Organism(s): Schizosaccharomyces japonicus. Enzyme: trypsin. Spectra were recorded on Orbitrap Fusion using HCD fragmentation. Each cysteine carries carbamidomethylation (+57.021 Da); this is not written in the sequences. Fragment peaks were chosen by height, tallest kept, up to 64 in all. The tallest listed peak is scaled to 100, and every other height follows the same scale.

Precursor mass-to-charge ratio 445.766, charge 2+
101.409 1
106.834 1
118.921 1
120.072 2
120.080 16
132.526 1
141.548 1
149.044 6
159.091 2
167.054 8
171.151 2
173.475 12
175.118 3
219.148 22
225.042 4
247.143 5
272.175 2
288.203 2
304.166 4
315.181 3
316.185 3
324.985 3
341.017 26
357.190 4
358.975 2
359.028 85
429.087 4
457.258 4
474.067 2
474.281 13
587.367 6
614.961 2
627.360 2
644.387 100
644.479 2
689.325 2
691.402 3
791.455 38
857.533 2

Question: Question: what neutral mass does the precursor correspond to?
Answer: From (m/z − 1.00728) × 2 we get 889.517 Da.

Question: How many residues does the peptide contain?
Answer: The peptide has 7 residues.

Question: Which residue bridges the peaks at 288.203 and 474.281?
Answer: Subtraction gives 186.078, which matches the residue mass of tryptophan (W) (186.079).

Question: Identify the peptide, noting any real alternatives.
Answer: VFGIWIR [0.99]

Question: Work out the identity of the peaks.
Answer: {"imm F": 120.080, "imm W": 159.091, "y1": 175.118, "a2": 219.148, "b2": 247.143, "y2": 288.203, "b3": 304.166, "internal-GIW": 357.190, "y3-NH3": 457.258, "y3": 474.281, "y4": 587.367, "y5-NH3": 627.360, "y5": 644.387, "y6": 791.455}

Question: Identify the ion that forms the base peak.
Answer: The signal at m/z 644.387 is annotated y5: the last 5 residues (GIWIR), charge 1+.

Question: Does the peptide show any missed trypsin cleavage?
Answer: No.